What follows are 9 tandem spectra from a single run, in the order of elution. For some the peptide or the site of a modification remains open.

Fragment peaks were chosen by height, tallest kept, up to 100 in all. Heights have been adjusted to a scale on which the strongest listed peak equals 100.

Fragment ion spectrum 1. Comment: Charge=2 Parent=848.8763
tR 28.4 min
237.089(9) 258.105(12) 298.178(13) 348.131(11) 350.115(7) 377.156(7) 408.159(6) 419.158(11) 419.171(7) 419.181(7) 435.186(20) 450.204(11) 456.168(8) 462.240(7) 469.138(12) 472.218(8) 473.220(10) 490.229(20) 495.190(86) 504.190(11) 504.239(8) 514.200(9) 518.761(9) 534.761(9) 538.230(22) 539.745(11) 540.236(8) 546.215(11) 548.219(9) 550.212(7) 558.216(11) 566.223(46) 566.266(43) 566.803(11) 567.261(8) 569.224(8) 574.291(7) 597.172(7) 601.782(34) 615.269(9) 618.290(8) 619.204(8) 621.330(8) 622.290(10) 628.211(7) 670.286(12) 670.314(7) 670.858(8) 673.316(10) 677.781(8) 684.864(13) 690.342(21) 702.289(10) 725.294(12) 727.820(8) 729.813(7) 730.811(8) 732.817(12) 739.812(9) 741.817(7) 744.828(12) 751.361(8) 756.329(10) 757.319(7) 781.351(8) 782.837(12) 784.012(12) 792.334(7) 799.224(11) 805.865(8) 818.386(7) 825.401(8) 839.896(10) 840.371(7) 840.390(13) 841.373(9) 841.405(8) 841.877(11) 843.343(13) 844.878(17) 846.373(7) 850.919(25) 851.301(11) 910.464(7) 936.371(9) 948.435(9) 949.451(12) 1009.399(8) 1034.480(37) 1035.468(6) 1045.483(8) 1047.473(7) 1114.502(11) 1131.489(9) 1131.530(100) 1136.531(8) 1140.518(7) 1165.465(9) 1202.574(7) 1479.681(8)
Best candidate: SMEFAPSEGAGTQDAAK (fairly high)
Matched intensity: 38%
Peak identities: 258.105 = int(EGA), 408.159 = int(MEF), 495.190 = b(4)+, 538.230 = a(5)+, 548.219 = b(5)-H2O+, 566.223 = b(5)+, 566.266 = y(12)++, 601.782 = y(13)++, 673.316 = y(7)-NH3+, 690.342 = y(7)+, 818.386 = y(9)+, 840.371 = precursor-NH3++, 936.371 = b(9)+, 1034.480 = y(11)+, 1114.502 = y(12)-NH3+, 1131.530 = y(12)+, 1165.465 = b(12)+, 1202.574 = y(13)+

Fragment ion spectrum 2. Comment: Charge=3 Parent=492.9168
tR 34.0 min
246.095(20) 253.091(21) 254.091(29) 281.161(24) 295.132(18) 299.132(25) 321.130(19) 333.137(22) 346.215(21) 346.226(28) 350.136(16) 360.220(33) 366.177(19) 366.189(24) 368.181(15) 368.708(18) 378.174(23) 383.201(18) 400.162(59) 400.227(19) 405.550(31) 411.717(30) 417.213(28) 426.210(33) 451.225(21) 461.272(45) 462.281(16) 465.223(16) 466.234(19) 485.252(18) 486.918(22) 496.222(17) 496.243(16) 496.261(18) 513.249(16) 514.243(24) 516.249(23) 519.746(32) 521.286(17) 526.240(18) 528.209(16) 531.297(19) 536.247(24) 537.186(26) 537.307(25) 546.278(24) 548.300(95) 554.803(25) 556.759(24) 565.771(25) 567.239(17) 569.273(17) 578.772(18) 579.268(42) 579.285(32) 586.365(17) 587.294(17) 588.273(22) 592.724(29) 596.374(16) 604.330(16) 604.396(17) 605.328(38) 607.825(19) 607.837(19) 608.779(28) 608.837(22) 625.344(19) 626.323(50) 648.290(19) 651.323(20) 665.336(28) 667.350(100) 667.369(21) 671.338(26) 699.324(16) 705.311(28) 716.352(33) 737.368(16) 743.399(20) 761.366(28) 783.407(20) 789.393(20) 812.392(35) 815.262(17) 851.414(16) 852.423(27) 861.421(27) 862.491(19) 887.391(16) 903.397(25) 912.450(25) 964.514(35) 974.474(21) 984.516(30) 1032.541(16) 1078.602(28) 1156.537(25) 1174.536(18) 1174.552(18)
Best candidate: FDHILYT[-18.0106]GSTGVGK (fairly high)
Matched intensity: 28%
Peak identities: 360.220 = y(4)+, 366.177 = int(DHI), 400.162 = b(3)+, 405.550 = y(12)+++, 417.213 = y(9)-H2O++, 426.210 = y(9)++, 461.272 = y(5)+, 465.223 = b(8)++, 486.918 = precursor-H2O+++, 513.249 = b(4)+, 548.300 = y(6)+, 578.772 = b(11)-H2O++, 605.328 = y(7)+, 607.825 = y(12)++, 626.323 = b(5)+, 665.336 = y(13)++, 671.338 = y(8)-NH3+, 789.393 = b(6)+, 851.414 = y(9)+, 964.514 = y(10)+, 1156.537 = b(11)-H2O+, 1174.552 = b(11)+

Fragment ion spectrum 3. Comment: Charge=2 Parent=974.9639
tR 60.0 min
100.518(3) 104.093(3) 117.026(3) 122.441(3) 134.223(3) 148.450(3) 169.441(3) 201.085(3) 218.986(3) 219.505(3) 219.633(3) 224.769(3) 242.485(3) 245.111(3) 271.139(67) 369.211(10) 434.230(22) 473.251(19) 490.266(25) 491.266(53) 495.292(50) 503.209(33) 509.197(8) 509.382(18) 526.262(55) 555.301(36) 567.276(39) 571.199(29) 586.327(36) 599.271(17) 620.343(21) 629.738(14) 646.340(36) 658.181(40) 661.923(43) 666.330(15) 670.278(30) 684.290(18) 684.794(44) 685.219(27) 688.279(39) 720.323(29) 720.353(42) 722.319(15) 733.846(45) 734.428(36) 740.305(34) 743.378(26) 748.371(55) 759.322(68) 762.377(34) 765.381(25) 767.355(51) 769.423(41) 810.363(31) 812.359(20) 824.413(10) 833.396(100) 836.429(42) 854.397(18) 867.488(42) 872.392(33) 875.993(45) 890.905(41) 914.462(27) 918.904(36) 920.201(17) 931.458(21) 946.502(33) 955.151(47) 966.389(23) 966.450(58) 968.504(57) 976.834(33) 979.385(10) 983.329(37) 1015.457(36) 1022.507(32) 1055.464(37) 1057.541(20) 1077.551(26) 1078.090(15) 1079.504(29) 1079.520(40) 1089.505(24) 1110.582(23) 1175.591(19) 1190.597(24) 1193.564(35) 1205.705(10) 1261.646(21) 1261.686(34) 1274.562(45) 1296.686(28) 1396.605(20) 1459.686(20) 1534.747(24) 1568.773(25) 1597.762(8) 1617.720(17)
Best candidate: AVEN[+0.9840]GSEALMILDDQTNK (low)
Peak identities: 490.266 = y(4)+, 670.278 = b(7)-H2O+, 688.279 = b(7)+, 720.323 = y(6)+, 759.322 = b(8)+, 833.396 = y(7)+, 854.397 = b(9)-H2O+, 872.392 = b(9)+, 946.502 = y(8)+, 966.450 = precursor-NH3++, 1190.597 = y(10)+, 1261.646 = y(11)+, 1459.686 = b(14)+, 1534.747 = y(14)+

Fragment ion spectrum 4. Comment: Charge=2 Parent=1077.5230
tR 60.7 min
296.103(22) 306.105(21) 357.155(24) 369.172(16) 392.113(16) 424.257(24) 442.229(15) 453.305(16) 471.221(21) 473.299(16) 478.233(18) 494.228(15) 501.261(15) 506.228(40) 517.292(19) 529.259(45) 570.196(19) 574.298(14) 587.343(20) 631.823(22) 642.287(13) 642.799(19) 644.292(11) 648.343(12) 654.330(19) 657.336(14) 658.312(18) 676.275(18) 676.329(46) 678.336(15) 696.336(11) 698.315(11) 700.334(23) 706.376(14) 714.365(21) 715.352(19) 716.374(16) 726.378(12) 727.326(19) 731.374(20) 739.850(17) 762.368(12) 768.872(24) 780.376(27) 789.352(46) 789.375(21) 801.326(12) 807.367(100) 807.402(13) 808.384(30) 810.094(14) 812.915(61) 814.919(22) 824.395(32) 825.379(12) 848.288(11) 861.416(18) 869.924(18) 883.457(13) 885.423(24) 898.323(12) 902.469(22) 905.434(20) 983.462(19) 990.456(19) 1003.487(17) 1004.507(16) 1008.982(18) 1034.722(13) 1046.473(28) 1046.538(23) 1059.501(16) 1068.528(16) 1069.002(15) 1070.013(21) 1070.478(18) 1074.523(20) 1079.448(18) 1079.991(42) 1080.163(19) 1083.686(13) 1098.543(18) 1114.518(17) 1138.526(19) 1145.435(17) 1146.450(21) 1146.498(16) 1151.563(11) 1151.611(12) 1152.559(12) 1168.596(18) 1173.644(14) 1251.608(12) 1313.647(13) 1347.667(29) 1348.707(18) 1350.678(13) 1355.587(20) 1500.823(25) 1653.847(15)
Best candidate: M[+15.9949]SSLAGLMPVAQQPVYC[+57.0215]ASK (low)
Peak identities: 442.229 = b(5)-CH4SO+, 478.233 = a(5)+, 506.228 = b(5)+, 658.312 = b(7)-H2O+, 676.329 = b(7)+, 727.326 = y(6)+, 739.850 = y(13)++, 789.352 = b(8)-H2O+, 807.367 = b(8)+, 824.395 = y(7)+, 1003.487 = b(10)+, 1068.528 = precursor-H2O++, 1069.002 = precursor-NH3++, 1074.523 = b(11)+, 1151.563 = y(10)+, 1152.559 = y(10)+ 13C, 1347.667 = y(12)+

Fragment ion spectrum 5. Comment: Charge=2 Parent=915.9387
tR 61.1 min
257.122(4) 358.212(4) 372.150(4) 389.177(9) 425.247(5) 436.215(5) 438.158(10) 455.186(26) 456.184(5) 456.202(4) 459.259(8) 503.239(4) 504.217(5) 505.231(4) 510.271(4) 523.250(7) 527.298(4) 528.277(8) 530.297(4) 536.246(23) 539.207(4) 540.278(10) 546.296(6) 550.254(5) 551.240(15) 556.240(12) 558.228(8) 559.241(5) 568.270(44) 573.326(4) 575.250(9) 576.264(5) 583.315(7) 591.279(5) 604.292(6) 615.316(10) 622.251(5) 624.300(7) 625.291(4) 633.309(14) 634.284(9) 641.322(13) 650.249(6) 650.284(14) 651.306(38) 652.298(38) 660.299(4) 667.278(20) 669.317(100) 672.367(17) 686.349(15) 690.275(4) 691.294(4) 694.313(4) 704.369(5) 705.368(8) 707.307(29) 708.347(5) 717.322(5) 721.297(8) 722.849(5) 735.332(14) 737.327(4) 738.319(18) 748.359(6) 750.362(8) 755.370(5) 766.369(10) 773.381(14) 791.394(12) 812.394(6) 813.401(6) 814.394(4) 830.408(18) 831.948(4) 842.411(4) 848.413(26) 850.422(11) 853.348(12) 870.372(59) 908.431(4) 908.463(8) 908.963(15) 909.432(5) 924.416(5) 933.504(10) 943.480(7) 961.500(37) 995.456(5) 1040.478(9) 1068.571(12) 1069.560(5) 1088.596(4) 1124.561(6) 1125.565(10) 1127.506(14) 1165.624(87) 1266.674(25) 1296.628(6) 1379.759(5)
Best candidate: IIMTSSASGIYGNFGQAN (high)
Matched intensity: 31%
Termini: one end was not made by the enzyme
Peak identities: 257.122 = int(GQA), 358.212 = b(3)+, 372.150 = y(4)-NH3+, 389.177 = y(4)+, 459.259 = b(4)+, 528.277 = b(5)-H2O+, 536.246 = y(5)+, 546.296 = b(5)+, 615.316 = b(6)-H2O+, 650.284 = y(6)+, 686.349 = b(7)-H2O+, 690.275 = y(7)-NH3+, 704.369 = b(7)+, 707.307 = y(7)+, 773.381 = b(8)-H2O+, 791.394 = b(8)+, 830.408 = b(9)-H2O+, 848.413 = b(9)+, 853.348 = y(8)-NH3+, 870.372 = y(8)+, 933.504 = a(10)+, 943.480 = b(10)-H2O+, 961.500 = b(10)+, 1040.478 = y(10)+, 1124.561 = b(11)+, 1127.506 = y(11)+

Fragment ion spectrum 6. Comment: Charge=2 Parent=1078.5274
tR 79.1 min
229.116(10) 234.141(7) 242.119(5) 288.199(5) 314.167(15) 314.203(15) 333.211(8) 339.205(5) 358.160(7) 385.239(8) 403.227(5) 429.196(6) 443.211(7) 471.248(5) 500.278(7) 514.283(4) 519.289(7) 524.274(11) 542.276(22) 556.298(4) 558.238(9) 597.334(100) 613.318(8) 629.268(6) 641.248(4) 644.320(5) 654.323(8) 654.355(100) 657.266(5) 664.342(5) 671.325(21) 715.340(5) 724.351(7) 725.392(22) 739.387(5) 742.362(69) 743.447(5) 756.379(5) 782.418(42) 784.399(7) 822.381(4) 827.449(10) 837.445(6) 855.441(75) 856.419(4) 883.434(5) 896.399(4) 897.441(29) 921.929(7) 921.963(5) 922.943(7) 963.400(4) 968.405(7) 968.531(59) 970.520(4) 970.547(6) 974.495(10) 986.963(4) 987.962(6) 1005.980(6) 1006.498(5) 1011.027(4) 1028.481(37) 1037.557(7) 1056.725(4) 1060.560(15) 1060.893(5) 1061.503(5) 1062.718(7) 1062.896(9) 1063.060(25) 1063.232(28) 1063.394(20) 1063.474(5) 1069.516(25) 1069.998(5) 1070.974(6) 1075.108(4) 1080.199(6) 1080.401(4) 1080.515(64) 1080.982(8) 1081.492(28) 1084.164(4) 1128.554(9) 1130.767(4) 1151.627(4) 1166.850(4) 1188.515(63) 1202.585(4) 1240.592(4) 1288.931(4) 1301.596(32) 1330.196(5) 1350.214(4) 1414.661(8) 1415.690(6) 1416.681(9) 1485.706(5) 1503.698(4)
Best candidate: ALEVEEALLC[+57.0215]MDGAGPPDLR (high)
Matched intensity: 61%
Termini: one end was not made by the enzyme
Peak identities: 229.116 = int(EV), 288.199 = y(2)+, 314.167 = b(3)+, 358.160 = int(EVE), 403.227 = y(3)+, 429.196 = int(VEEA), 443.211 = int(EEAL), 500.278 = y(4)+, 514.283 = a(5)+, 524.274 = b(5)-H2O+, 542.276 = b(5)+, 597.334 = y(5)+, 654.355 = y(6)+, 671.325 = b(6)+, 724.351 = b(7)-H2O+, 725.392 = y(7)+, 742.362 = b(7)+, 782.418 = y(8)+, 827.449 = a(8)+, 837.445 = b(8)-H2O+, 855.441 = b(8)+, 897.441 = y(9)+, 921.929 = y(17)++, 968.531 = b(9)+, 1028.481 = y(10)+, 1069.516 = precursor-H2O++, 1069.998 = precursor-NH3++, 1128.554 = b(10)+, 1188.515 = y(11)+, 1301.596 = y(12)+, 1414.661 = y(13)+, 1485.706 = y(14)+

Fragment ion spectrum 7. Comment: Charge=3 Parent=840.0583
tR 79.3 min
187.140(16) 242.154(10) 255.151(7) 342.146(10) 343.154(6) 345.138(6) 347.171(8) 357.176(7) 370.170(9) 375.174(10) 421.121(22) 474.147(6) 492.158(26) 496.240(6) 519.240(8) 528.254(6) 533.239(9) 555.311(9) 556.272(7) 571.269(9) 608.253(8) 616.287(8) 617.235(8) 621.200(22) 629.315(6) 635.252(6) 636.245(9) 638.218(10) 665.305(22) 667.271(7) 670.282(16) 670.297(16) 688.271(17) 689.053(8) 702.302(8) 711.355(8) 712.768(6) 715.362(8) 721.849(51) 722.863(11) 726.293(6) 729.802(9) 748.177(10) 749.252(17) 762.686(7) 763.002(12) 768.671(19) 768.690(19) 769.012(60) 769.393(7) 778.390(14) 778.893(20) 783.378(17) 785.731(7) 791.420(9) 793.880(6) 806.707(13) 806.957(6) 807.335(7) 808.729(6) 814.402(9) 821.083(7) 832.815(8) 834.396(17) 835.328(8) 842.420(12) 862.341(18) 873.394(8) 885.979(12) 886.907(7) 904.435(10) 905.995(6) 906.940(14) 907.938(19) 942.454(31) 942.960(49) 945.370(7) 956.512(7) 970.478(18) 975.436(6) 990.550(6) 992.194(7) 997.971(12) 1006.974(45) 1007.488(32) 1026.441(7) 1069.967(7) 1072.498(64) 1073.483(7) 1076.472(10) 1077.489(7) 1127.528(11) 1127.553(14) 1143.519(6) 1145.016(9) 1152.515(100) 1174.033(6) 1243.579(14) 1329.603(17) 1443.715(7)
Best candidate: TIC[+57.0215]MEAEQILSDGTSVLHYDVH (high)
Matched intensity: 47%
Termini: one end was not made by the enzyme
Peak identities: 347.171 = a(3)+, 370.170 = y(3)+, 375.174 = b(3)+, 421.121 = int(C[+57.0215]ME), 492.158 = int(C[+57.0215]MEA), 533.239 = y(4)+, 617.235 = b(5)-H2O+, 635.252 = b(5)+, 665.305 = y(12)++, 670.297 = y(5)+, 688.271 = b(6)-H2O+, 721.849 = y(13)++, 769.393 = y(14)-H2O++, 778.390 = y(14)++, 778.893 = y(14)++ 13C, 783.378 = y(6)+, 807.335 = a(7)+, 835.328 = b(7)+, 842.420 = y(15)++, 906.940 = y(16)++, 942.454 = y(17)++, 942.960 = y(17)++ 13C, 945.370 = b(8)-H2O+, 997.971 = y(18)-H2O++, 1006.974 = y(18)++, 1072.498 = y(19)++, 1076.472 = b(9)+, 1127.553 = y(10)+, 1143.519 = y(20)-H2O++, 1152.515 = y(20)++, 1329.603 = y(12)+

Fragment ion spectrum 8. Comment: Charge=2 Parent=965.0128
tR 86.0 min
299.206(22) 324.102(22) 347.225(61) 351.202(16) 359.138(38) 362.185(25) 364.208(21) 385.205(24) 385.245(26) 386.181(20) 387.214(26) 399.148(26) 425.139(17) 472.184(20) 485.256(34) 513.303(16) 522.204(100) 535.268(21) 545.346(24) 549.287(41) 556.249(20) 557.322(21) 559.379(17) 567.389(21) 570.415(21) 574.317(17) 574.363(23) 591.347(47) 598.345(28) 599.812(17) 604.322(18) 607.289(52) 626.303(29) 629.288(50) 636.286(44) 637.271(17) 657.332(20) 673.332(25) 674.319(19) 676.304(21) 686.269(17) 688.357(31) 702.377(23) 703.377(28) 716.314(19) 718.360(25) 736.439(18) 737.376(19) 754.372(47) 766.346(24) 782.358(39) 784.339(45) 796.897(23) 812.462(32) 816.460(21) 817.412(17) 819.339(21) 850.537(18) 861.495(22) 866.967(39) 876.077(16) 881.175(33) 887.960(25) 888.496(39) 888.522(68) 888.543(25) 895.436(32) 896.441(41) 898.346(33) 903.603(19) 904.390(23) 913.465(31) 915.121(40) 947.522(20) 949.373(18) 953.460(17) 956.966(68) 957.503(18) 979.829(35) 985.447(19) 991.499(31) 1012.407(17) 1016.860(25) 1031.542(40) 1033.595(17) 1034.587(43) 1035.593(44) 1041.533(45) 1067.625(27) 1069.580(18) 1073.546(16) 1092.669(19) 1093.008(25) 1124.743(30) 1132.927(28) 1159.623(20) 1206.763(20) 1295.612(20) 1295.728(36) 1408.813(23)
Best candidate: PTC[+57.0215]YLFLFNDVLVVTK (very low)
Peak identities: 347.225 = y(3)+, 359.138 = b(3)+, 522.204 = b(4)+, 559.379 = y(5)+, 782.358 = b(6)+, 895.436 = b(7)+, 1034.587 = y(9)+, 1035.593 = y(9)+ 13C

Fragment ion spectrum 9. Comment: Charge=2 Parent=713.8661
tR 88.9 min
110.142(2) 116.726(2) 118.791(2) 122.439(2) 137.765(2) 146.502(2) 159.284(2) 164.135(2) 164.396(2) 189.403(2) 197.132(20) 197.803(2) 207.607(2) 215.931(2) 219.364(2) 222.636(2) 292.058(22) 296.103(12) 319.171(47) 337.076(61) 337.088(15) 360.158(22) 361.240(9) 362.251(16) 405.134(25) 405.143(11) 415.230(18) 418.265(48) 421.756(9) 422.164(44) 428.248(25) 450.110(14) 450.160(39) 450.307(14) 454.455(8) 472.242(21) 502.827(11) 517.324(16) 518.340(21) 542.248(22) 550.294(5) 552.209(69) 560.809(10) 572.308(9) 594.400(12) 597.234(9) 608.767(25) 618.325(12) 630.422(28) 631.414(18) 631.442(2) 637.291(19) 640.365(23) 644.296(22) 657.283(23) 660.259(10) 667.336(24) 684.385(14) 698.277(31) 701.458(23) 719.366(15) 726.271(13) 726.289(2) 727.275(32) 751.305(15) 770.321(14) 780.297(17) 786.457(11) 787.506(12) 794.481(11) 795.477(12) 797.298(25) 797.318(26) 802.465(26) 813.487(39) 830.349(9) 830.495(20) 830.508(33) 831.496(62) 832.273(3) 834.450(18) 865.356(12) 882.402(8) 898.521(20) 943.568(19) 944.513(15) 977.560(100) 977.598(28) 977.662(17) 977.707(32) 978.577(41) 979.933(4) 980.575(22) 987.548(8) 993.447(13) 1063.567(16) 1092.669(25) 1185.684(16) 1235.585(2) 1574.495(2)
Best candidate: C[+47.9847]ANLFEALVGTLK (medium)
Peak identities: 337.076 = b(3)+, 361.240 = y(3)+, 418.265 = y(4)+, 450.160 = b(4)+, 517.324 = y(5)+, 597.234 = b(5)+, 630.422 = y(6)+, 698.277 = a(6)+, 701.458 = y(7)+, 726.271 = b(6)+, 780.297 = b(7)-NH3+, 797.318 = b(7)+, 813.487 = y(8)-NH3+, 830.495 = y(8)+, 977.560 = y(9)+

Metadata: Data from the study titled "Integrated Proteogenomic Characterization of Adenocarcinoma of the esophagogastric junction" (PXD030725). The material is from Homo sapiens. Digest: trypsin. The instrument in this experiment was autoflex.